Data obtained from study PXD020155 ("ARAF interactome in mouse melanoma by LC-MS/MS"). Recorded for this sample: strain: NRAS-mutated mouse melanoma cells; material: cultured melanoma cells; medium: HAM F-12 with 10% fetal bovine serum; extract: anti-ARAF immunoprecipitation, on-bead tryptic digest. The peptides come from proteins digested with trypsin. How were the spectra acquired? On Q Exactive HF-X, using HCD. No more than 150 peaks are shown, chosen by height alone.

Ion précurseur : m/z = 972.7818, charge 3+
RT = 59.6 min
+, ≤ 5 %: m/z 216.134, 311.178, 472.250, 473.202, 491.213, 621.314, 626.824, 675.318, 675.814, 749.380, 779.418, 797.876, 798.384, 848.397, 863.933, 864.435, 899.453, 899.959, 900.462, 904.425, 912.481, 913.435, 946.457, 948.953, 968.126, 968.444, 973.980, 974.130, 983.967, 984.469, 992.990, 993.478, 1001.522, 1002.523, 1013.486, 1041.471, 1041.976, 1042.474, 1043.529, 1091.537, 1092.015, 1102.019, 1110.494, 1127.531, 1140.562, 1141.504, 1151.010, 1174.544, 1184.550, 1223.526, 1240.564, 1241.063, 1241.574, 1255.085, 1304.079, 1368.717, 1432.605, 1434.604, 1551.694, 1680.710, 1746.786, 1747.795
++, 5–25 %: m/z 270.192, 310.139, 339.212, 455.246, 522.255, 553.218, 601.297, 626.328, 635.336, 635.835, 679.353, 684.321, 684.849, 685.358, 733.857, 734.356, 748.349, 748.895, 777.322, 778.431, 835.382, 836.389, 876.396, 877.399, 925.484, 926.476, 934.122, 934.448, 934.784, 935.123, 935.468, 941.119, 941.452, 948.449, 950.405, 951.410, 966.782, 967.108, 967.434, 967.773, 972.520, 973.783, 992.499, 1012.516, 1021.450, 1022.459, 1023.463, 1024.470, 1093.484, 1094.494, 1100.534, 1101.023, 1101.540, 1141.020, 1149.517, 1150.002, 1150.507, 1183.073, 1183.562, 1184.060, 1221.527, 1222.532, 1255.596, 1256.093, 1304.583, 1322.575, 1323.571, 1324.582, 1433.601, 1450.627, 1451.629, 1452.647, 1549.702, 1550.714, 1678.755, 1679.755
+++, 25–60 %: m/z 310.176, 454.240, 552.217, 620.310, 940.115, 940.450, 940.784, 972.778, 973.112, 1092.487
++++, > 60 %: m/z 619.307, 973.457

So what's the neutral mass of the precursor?
2915.324 Da [(m/z − 1.00728) × 3].

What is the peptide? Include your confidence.
RIS(ph)DPQVFSKEVQTEAADSEPPDYK
Estimated probability: 0.98
Next best: -

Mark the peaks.
216.134 int. SK, 270.192 b2, 310.139 int. PPD, 310.176 y2, 311.178 y2 isotope, 339.212 b3-H3PO4, 454.240 b4-H3PO4, 455.246 b4-H3PO4 isotope, 473.202 int. PPDY, 522.255 y4, 552.217 b4, 553.218 b4 isotope, 601.297 y5-H2O, 619.307 y5, 620.310 y5 isotope, 621.314 y5 2nd isotope, 635.336 b11-H3PO4++, 635.835 b11-H3PO4++ isotope, 675.318 b11-H2O++, 675.814 b11-H2O++ isotope, 679.353 b6-H3PO4, 684.321 b11++, 733.857 b12++, 734.356 b12++ isotope, 748.349 y6, 748.895 b13-H3PO4++, 777.322 b6, 778.431 b7-H3PO4, 797.876 b13++, 798.384 b13++ isotope, 835.382 y7, 836.389 y7 isotope, 848.397 b14++, 863.933 b15-H3PO4++, 864.435 b15-H3PO4++ isotope, 876.396 b7, 877.399 b7 isotope, 899.453 b16-H3PO4++, 899.959 b16-H3PO4++ isotope, 900.462 b16-H3PO4++ 2nd isotope, 904.425 b15-NH3++, 925.484 b8-H3PO4, 940.115 precursor-H3PO4+++, 940.450 precursor-H3PO4+++ isotope, 940.784 precursor-H3PO4+++ 2nd isotope, 941.119 precursor-H3PO4+++ 3rd isotope, 948.449 b16++, 948.953 b16++ isotope, 950.405 y8, 951.410 y8 isotope, 966.782 precursor-H2O+++, 967.108 precursor-H2O+++ isotope, 967.434 precursor-H2O+++ 2nd isotope, 967.773 precursor-H2O+++ 3rd isotope, 972.778 precursor+++, 973.112 precursor+++ isotope, 983.967 b17++, 984.469 b17++ isotope, 992.499 b18-H3PO4++, 1012.516 b9-H3PO4, 1021.450 y9, 1022.459 y9 isotope, 1023.463 b8, 1024.470 b8 isotope, 1041.471 b18++, 1041.976 b18++ isotope, 1042.474 b18++ 2nd isotope, 1092.487 y10, 1093.484 y10 isotope, 1094.494 y10 2nd isotope, 1100.534 b20-H3PO4++, 1110.494 b9, 1149.517 b20++, 1174.544 y21-NH3++, 1183.073 y21++, 1221.527 y11, 1222.532 y11 isotope, 1223.526 y11 2nd isotope, 1240.564 y22++, 1241.063 y22++ isotope, 1241.574 y22++ 2nd isotope, 1255.085 b23-H3PO4++, 1255.596 b23-H3PO4++ isotope, 1256.093 b23-H3PO4++ 2nd isotope, 1304.079 b23++, 1304.583 b23++ isotope, 1322.575 y12, 1323.571 y12 isotope, 1324.582 y12 2nd isotope, 1368.717 b12-H3PO4, 1432.605 y13-H2O, 1433.601 y13-NH3, 1434.604 y13-NH3 isotope, 1450.627 y13, 1451.629 y13 isotope, 1549.702 y14, 1550.714 y14 isotope, 1678.755 y15, 1679.755 y15 isotope

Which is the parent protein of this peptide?
Filamin A-interacting protein 1-like (Filip1l, Q6P6L0), residues 787 to 811.

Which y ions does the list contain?
y2, y4, y5, y6, y7, y8, y9, y10, y11, y12, y13, y14, y15, y21 and y22.